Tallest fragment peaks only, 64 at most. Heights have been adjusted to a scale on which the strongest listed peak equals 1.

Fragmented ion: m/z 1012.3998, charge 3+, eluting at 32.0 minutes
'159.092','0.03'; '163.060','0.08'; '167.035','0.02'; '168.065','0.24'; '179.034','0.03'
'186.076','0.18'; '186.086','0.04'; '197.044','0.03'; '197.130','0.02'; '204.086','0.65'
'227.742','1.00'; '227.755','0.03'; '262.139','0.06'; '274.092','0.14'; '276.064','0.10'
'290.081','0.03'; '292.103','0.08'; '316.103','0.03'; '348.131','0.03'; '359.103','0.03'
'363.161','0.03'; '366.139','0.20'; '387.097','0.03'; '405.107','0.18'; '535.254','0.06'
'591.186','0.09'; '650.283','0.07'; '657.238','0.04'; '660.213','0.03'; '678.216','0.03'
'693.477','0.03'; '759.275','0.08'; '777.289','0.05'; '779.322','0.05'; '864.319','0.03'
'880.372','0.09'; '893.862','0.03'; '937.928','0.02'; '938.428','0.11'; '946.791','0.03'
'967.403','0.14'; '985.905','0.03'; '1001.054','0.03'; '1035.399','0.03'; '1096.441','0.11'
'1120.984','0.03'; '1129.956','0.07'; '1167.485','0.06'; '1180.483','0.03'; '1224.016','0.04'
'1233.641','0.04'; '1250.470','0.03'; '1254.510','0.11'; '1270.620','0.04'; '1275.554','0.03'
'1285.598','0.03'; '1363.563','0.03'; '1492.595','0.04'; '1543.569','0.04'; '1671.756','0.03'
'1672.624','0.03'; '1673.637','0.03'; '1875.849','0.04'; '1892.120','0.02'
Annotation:
| m/z | ion |
|---|---|
| 262.139 | y2 |
| 535.254 | y4 |
| 650.283 | y5 |
| 779.322 | y6 |
| 880.372 | y7 |
| 967.403 | y8 |
| 1096.441 | y9 |
| 1167.485 | y10 |
| 1254.510 | y11 |
| 1543.569 | y13 |
| 1672.624 | y14 |
| 985.905 | y17++ |
| 1129.956 | y20++ |
| 276.064 | b2 |
| 405.107 | b3 |
| 591.186 | b4 |
| 678.216 | b5 |
| 777.289 | b6 |
| 864.319 | b7 |
| 1250.470 | b11 |
| 1363.563 | b12 |
| 1492.595 | b13 |
| 387.097 | b3-H2O |
| 660.213 | b5-H2O |
| 759.275 | b6-H2O |
| 159.092 | immonium W |
| 1673.637 | y14 M+1 |
Rank 1: C[+57.0215]DEWSVSSNGQIEC[+57.0215]ESAESTEDC[+57.0215]IDK, probability 0.99
Modifications: carbamidomethylation on C1, carbamidomethylation on C14 and carbamidomethylation on C23; Elemental formula: C119H183N33O54S3; Calculated mass: 3034.1750 Da; Share of listed intensity explained: 32%; Bond coverage: 19 of 25; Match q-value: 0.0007

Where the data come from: The digest was prepared with trypsin. Fragmentation: HCD.